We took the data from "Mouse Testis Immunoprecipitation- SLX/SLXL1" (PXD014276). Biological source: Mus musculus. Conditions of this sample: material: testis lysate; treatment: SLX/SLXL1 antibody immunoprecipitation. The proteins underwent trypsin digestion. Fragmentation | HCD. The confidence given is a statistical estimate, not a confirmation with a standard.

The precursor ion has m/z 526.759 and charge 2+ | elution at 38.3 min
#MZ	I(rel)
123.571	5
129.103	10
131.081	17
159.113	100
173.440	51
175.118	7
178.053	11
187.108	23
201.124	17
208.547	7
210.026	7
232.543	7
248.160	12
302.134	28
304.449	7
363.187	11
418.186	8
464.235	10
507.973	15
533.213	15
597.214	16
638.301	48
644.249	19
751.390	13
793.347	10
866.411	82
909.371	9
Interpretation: SVDISSTDTK
Chance of being right: 99%
Modified residues: none | Theoretical neutral mass: 1051.5033 Da | Bond coverage: 6 of 9 | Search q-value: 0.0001 | Source protein: Cyclic nucleotide-binding domain-containing protein 2 (Cnbd2, Q9D5U8) | Position in protein: 23-32 | Neutral mass: 1051.503 Da | Order not fixed by the main ion series: S1-V2, T9-K10
Matched peaks: y2 (248.160) | y3 (363.187) | y4 (464.235) | y6 (638.301) | y7 (751.390) | y8 (866.411) | b2 (187.108) | b3 (302.134) | y1-H2O (129.103) | a2 (159.113) | int IS (201.124)